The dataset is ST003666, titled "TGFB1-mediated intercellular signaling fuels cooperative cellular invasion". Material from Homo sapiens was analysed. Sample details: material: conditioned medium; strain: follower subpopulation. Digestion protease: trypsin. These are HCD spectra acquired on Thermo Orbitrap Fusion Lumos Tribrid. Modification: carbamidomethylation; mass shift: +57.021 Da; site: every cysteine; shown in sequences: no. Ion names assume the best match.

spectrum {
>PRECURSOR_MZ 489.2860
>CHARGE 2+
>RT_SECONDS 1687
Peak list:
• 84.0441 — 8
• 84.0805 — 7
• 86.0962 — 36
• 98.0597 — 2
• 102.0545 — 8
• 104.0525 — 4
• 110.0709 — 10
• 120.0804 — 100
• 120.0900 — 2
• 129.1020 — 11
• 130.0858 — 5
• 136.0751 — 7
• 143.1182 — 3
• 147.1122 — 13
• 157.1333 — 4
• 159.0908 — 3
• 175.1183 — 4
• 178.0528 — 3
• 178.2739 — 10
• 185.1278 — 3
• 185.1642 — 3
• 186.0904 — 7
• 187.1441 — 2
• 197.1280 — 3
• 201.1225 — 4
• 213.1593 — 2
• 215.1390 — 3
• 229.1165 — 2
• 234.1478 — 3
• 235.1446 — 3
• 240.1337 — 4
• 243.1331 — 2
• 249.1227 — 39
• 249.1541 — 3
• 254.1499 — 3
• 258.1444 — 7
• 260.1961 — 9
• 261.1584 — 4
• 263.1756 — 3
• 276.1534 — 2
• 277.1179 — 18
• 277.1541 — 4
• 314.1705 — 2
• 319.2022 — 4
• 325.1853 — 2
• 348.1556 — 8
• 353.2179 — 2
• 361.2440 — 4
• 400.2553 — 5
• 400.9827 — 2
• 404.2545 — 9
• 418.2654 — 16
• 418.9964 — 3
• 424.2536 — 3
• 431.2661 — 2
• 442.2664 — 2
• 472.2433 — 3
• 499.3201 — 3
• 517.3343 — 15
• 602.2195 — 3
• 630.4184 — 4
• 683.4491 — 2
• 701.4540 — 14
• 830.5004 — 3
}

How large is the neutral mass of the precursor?
Neutral mass = 2 × (m/z − 1.00728) = 976.557 Da.

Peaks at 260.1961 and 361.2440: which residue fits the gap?
For a gap of 101.0479, the match is threonine (T), with residue mass 101.0477.

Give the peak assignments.
y1 +K (147.1122), y2 +L (260.1961), y3 +T (361.2440), y4 +G (418.2654), y5 +V (517.3343), y6 +L (630.4184), y7 +A (701.4540), y8 +E (830.5004), b2 +FE (277.1179), b3 +A (348.1556), y1-H2O (129.1020), y1-NH3 (130.0858), y4-H2O (400.2553), y4-NH3 2+ (201.1225), y5-H2O (499.3201), y7-H2O (683.4491), a2 (249.1227), internal-AL-CO (157.1333), internal-AL (185.1278), internal-LV-CO (185.1642), internal-TL-CO (187.1441), internal-TL-H2O (197.1280), internal-LV (213.1593), internal-TL (215.1390), internal-VGT-H2O (240.1337), internal-VGT (258.1444), internal-EAL (314.1705), immonium E-H2O (84.0441), immonium K-NH3 (84.0805), immonium L/I (86.0962), immonium E (102.0545), immonium F (120.0804)

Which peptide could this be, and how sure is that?
#1 FEALVGTLK, probability 99%

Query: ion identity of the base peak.
m/z 120.0804 corresponds to immonium F, i.e. the immonium ion of phenylalanine.

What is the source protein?
Costars family protein ABRACL (ABRACL, Q9P1F3), residues 43 to 51.

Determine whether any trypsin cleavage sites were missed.
None.

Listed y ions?
y1, y2, y3, y4, y5, y6, y7 and y8.